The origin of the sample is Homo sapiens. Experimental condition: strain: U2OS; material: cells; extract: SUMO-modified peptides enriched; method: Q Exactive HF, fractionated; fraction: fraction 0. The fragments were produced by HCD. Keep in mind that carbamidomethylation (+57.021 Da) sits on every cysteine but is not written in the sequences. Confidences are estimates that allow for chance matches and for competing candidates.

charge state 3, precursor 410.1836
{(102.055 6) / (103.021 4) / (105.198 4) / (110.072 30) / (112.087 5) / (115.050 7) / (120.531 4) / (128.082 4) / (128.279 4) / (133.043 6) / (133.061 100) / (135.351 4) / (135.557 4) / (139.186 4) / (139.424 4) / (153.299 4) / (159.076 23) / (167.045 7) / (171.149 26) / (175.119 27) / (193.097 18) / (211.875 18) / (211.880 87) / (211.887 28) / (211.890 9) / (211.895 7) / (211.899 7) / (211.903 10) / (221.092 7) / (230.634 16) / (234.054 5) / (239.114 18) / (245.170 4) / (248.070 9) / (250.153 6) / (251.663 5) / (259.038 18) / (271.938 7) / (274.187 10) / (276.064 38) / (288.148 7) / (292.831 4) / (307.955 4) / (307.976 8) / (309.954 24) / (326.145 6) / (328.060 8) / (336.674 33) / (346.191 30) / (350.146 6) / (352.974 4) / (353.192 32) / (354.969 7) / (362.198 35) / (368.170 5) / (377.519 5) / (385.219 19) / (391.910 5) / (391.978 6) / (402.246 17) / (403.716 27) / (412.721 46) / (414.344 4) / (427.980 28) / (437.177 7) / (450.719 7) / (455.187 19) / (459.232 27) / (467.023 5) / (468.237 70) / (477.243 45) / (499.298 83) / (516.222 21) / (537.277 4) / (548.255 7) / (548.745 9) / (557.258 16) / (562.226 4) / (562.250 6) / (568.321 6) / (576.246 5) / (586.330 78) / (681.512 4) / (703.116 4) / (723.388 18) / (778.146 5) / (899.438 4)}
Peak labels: y1+ 175.119, y2+ 274.187, y3+ 402.246, y4+ 499.298, y4++ 250.153, y5+ 586.330, y6+ 723.388, y6++ 362.198, y7++ 412.721, y8++ 477.243, y9++ 557.258, b2+ 276.064, y3-NH3+ 385.219, y5-H2O+ 568.321, y6-H2O++ 353.192, y7-H2O++ 403.716, y8-H2O++ 468.237, y9-H2O++ 548.255, y9-NH3++ 548.745, a2+ 248.070, int(TH) 239.114, int(THS) 326.145, int(ETHS) 455.187, immonium E 102.055, immonium H 110.072, immonium R-NH3 112.087, immonium C(cam) 133.043
Candidate peptides: {"DCETHSPQVR": "secure, 99%"}
Modified residues: only the fixed ones
Elemental formula: C48H77N17O19S
Theoretical neutral mass: 1227.5302 Da
Organism: Homo sapiens